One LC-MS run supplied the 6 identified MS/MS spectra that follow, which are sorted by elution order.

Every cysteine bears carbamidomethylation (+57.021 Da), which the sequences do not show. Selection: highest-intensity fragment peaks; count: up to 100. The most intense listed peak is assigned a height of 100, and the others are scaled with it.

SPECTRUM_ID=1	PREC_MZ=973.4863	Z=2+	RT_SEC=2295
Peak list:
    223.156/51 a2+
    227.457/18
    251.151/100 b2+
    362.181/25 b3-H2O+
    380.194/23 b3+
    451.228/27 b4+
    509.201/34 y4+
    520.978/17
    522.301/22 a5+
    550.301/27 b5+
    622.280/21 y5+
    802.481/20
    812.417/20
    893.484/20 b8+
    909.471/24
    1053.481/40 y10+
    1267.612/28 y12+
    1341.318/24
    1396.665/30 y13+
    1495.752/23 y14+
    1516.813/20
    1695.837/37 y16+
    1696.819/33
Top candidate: HLEAVETLGSTSVICSDK
Confidence: probable
Elemental formula: C81H136N22O31S
Matched intensity: 74%
Backbone bonds with an ion: 8 of 17
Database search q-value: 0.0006

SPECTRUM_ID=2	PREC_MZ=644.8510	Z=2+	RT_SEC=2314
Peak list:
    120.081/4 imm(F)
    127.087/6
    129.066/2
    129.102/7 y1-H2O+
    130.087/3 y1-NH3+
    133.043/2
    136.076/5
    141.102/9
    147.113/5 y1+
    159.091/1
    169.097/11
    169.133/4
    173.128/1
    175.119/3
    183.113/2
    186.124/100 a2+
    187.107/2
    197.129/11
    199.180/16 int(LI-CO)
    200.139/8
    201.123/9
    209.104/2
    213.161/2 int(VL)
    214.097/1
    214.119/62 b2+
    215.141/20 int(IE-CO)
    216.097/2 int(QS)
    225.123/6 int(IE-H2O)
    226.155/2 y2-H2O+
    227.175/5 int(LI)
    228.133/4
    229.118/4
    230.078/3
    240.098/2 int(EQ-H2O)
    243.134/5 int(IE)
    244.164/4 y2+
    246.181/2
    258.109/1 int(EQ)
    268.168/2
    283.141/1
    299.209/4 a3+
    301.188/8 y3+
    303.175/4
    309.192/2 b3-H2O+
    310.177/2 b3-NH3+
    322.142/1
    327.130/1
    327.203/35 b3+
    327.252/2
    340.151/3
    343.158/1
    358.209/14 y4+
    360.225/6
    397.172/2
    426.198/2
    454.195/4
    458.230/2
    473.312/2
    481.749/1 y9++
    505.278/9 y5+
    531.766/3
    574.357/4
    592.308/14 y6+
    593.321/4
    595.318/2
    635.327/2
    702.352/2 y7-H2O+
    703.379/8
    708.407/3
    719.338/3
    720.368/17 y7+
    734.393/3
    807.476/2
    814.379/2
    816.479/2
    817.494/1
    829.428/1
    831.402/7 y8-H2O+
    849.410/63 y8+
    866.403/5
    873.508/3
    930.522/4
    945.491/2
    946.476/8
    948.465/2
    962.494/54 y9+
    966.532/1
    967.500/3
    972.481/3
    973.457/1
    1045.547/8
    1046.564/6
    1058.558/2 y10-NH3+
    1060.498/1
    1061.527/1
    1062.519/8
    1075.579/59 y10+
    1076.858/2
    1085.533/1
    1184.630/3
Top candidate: NVLIEQSFGGPK
Confidence: confident
Elemental formula: C58H93N15O18
Matched intensity: 70%
Backbone bonds with an ion: 10 of 11
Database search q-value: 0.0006
Likely co-fragmented peptide: DLNPDVNAFQR, 2+, precursor 644.82. Ions: y1+ 175.119, b2+ 229.118, y2+ 303.175, b3+ 343.158, y5+ 635.327, y6+ 734.393, y8+ 946.476

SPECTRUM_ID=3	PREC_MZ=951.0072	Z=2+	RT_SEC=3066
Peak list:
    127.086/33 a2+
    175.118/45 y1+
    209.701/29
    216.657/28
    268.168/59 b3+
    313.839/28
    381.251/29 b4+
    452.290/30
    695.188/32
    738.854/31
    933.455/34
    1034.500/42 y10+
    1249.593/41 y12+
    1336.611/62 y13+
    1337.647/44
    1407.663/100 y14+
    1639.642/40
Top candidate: GPLLIASSQGGMSIEDVAR
Confidence: probable
Elemental formula: C80H137N23O28S
Matched intensity: 58%
Backbone bonds with an ion: 7 of 18
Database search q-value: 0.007

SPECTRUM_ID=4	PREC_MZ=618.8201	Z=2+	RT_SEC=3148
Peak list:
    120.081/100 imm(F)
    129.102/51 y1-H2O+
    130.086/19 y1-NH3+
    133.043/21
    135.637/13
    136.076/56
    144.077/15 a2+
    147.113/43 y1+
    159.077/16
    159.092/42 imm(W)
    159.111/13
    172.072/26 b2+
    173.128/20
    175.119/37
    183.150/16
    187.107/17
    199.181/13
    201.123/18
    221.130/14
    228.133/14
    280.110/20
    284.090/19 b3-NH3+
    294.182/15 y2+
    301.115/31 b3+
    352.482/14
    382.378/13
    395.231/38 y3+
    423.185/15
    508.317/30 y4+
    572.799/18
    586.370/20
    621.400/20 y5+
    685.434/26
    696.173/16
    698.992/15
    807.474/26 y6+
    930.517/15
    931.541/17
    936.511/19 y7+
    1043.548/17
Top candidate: NGEEWLITFK
Confidence: confident
Elemental formula: C58H85N13O17
Matched intensity: 51%
Backbone bonds with an ion: 8 of 9
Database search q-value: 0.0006

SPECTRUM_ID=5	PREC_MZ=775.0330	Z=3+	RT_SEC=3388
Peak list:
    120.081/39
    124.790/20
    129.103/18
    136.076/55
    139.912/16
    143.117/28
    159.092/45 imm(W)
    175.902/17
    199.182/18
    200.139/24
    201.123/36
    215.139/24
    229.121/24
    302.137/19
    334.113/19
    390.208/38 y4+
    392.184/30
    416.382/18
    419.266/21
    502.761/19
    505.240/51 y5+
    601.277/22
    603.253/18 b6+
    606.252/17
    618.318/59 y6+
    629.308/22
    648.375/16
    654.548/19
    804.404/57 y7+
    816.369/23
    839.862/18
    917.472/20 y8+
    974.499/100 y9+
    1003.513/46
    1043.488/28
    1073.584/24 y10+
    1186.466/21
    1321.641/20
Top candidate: IASEDSGIDTCTVGLWIDAGSR
Confidence: probable
Elemental formula: C97H155N27O37S
Matched intensity: 37%
Backbone bonds with an ion: 8 of 21
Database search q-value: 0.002

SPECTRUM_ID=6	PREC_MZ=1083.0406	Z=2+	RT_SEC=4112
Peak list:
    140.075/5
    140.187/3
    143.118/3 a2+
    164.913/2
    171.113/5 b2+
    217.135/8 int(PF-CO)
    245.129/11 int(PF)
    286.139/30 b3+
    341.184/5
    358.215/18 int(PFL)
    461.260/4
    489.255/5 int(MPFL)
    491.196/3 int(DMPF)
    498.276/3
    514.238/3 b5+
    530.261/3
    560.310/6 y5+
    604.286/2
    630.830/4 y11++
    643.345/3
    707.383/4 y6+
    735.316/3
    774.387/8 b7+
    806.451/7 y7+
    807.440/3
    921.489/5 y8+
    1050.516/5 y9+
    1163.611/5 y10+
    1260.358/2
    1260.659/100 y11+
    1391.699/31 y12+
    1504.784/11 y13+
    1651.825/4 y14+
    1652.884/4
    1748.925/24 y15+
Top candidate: AVDMPFLMPIEDVFSIQGR
Confidence: confident
Elemental formula: C98H153N23O28S2
Matched intensity: 88%
Backbone bonds with an ion: 13 of 18
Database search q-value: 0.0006

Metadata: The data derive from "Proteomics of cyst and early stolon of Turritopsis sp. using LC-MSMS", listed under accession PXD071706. The sample: organism: Turritopsis sp; material: cyst; treatment: mechanical injury. Peptides were generated by digestion with trypsin. The instrument in this experiment was LTQ Orbitrap; ions were fragmented by HCD.